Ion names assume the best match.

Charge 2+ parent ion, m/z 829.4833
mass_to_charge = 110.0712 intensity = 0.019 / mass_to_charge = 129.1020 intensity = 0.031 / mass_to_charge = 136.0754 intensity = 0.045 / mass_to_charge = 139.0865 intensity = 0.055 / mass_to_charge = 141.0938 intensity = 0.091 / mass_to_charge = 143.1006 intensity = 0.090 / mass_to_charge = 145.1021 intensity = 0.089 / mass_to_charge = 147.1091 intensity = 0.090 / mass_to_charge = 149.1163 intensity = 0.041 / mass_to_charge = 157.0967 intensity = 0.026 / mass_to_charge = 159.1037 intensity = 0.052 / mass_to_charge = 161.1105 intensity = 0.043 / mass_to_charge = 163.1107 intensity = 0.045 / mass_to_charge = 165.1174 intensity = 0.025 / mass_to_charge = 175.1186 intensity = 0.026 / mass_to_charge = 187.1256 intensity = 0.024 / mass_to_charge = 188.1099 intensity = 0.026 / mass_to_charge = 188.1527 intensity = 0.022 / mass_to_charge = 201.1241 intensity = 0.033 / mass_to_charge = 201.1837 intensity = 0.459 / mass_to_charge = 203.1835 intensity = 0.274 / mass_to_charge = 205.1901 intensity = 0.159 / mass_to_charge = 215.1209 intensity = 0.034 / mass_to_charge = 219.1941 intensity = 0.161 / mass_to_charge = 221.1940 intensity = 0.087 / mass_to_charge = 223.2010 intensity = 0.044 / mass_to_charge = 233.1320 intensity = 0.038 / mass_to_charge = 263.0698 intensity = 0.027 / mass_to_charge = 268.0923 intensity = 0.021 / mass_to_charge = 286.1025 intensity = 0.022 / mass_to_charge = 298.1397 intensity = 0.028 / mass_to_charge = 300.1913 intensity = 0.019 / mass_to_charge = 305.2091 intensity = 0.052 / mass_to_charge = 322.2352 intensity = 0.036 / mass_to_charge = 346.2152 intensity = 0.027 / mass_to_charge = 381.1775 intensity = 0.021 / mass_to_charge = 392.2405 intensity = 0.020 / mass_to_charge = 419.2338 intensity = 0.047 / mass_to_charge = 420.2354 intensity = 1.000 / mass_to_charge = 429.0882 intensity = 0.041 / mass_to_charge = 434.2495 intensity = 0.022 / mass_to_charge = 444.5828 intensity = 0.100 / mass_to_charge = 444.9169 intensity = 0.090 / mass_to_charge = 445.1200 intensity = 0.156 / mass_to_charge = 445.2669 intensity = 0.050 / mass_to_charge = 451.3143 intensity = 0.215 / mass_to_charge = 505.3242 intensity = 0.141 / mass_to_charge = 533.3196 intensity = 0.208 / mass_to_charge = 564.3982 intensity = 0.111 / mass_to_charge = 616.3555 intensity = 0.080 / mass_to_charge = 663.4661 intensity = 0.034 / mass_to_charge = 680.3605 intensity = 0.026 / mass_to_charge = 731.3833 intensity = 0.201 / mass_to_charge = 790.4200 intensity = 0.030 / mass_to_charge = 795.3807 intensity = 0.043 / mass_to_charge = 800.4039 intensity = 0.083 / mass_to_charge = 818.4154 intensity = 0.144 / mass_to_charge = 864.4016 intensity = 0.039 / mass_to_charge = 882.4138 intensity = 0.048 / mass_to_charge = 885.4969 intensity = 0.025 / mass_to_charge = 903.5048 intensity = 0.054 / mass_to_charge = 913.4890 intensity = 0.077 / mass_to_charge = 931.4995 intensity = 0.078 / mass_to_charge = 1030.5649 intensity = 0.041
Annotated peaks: [(451.31, "y1 +K(+304.21)"), (564.40, "y2 +L"), (663.47, "y3 +V"), (420.24, "b1 +(+304.21)-D"), (533.32, "b2 +I"), (680.36, "b3 +M(+15.99)"), (795.38, "b4 +D"), (882.41, "b5 +S"), (616.36, "b3-CH4SO"), (731.38, "b4-CH4SO"), (818.42, "b5-CH4SO"), (864.40, "b5-H2O"), (931.50, "b6-CH4SO"), (1030.56, "b7-CH4SO"), (392.24, "a1"), (505.32, "a2"), (300.19, "int SLV"), (305.21, "intact tag")]
Candidate: (+304.21)-DIM(+15.99)DSLVLK(+304.21)
Confidence in the match: 0.99
Modified residues: an iTRAQ 8-plex tag on the N-terminus, oxidation on M3 and an iTRAQ 8-plex tag on K9 | Theoretical neutral mass: 1656.9582 Da | Precursor error: -3.7 ppm | Backbone bonds with an ion: 8 of 8 | Neutral mass: 1656.952 Da | Order not fixed by the main ion series: none

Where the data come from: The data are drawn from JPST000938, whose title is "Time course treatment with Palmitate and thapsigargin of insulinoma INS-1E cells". Material from Rattus rattus was analysed. Experimental condition: material: INS-1E insulinoma cells; strain: INS-1E. The sample was digested using trypsin. Instrument = LTQ Orbitrap Velos; fragmentation = HCD.